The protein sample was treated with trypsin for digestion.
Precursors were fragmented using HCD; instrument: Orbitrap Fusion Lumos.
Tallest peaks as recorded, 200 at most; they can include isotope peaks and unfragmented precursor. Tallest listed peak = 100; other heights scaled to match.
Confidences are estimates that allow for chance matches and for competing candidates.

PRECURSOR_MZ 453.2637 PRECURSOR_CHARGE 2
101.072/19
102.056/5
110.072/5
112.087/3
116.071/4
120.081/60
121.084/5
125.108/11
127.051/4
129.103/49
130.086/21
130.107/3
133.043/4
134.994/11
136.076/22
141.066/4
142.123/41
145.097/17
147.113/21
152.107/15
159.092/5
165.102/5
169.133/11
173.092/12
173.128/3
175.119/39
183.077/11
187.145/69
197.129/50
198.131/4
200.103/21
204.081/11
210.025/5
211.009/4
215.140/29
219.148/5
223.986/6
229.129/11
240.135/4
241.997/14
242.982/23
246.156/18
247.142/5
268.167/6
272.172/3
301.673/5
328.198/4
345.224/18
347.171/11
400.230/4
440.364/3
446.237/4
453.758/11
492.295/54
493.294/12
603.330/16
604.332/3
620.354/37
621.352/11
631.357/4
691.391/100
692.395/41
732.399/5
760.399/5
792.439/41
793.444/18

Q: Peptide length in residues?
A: A total of 8 residues.

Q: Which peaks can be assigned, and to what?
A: 175.119 [y1 +R], 246.156 [y2 +A], 345.224 [y3 +V], 492.295 [y4 +F], 620.354 [y5 +Q], 691.391 [y6 +A], 792.439 [y7 +T], 215.140 [b2 +LT], 229.129 [y2-17], 328.198 [y3-17], 603.330 [y5-17], 197.129 [b2-18], 268.167 [b3-18], 187.145 [a2], 145.097 [internal TA-28], 173.092 [internal TA], 200.103 [internal AQ], 347.171 [internal AQF], 101.072 [Q immonium], 112.087 [R-17 immonium], 120.081 [F immonium], 121.084 [F immonium isotope], 198.131 [b2-18 isotope], 493.294 [y4 isotope], 604.332 [y5-17 isotope], 621.352 [y5 isotope], 692.395 [y6 isotope], 793.444 [y7 isotope]

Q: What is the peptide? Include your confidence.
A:
1) LTAQFVAR, very high

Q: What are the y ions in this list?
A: y1, y2, y3, y4, y5, y6 and y7.

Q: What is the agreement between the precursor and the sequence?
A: Since the calculated m/z is 453.2638, the error works out to -0.2 ppm.

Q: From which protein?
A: Splicing factor 3A subunit 1 (SF3A1, Q15459), residues 169 to 176.

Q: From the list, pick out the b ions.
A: b2.